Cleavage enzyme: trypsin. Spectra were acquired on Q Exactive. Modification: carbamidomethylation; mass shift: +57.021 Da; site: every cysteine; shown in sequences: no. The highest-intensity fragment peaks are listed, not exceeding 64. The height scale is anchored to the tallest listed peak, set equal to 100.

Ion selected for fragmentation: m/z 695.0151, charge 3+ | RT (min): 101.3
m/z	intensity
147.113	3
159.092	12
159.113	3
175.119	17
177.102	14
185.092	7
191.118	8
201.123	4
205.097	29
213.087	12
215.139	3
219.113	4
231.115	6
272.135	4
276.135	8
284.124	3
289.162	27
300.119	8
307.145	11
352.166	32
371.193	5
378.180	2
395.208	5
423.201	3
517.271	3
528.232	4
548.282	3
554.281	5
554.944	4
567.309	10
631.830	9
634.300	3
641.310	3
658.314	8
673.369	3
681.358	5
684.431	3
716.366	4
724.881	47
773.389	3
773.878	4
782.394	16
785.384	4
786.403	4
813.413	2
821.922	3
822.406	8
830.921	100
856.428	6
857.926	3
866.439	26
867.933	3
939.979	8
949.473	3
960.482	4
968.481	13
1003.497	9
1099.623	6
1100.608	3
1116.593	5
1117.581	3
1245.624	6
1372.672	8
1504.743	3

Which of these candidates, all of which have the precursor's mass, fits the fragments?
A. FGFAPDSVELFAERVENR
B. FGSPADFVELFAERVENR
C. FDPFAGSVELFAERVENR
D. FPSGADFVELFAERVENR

A, sequence FGFAPDSVELFAERVENR.

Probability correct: 99%
Marked peaks: y1 = 175.119 | y2 = 289.162 | y4 = 517.271 | y5 = 673.369 | y9++ = 567.309 | y10++ = 631.830 | y11++ = 681.358 | y12++ = 724.881 | y13++ = 782.394 | y14++ = 830.921 | y15++ = 866.439 | y16++ = 939.979 | y17++ = 968.481 | b2 = 205.097 | b3 = 352.166 | b4 = 423.201 | y2-NH3 = 272.135 | y6-NH3 = 785.384 | y7-NH3 = 856.428 | y8-NH3 = 1003.497 | y10-NH3 = 1245.624 | y12-NH3++ = 716.366 | y13-H2O++ = 773.389 | y13-NH3++ = 773.878 | y14-H2O++ = 821.922 | y14-NH3++ = 822.406 | y15-NH3++ = 857.926 | a2 = 177.102 | a4 = 395.208 | internal PD-CO = 185.092 | internal FA-CO = 191.118 | internal PD = 213.087 | internal FA = 219.113 | internal GFA = 276.135 | internal APD = 284.124 | internal PDS = 300.119 | internal PDSVE = 528.232